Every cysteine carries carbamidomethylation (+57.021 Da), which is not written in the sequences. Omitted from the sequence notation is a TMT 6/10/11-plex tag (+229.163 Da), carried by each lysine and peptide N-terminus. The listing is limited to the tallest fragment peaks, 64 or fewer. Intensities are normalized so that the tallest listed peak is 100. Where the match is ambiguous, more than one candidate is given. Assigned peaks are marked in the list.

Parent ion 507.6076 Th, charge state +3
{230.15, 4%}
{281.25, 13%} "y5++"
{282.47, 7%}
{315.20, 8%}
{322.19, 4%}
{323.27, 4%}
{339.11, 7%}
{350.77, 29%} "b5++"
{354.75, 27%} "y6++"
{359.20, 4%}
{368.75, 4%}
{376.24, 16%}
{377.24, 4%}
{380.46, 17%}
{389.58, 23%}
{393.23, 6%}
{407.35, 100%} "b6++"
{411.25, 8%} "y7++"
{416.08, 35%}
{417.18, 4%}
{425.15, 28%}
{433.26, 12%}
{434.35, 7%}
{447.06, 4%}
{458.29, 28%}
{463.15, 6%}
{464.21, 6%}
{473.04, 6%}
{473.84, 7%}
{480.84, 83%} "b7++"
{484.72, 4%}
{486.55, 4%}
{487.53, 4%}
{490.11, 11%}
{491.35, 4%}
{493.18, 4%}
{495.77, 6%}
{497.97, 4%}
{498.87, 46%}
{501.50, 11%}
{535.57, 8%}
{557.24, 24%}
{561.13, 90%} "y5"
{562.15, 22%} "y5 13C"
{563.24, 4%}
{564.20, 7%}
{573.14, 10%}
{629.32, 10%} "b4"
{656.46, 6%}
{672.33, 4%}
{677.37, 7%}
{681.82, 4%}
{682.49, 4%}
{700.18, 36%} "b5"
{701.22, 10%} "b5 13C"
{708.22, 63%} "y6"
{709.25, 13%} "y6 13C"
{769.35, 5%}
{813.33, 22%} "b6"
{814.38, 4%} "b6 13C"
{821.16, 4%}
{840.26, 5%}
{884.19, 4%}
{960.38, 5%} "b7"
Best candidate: EAAQAIFPSMAR (99%)
Mods: only the fixed ones; Molecular formula: C64[13C]4H110N17[15N]O19S; Calculated monoisotopic mass: 1519.8020 Da; Protein match: Vang-like protein 1 (VANGL1, Q8TAA9); Order taken from the database: E1-Q4, P8-R12

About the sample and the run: The origin of the sample is Homo sapiens. Proteins were cut into peptides with trypsin. Fragmentation was done with CID. The fragment scans are low resolution (about ±0.5 m/z).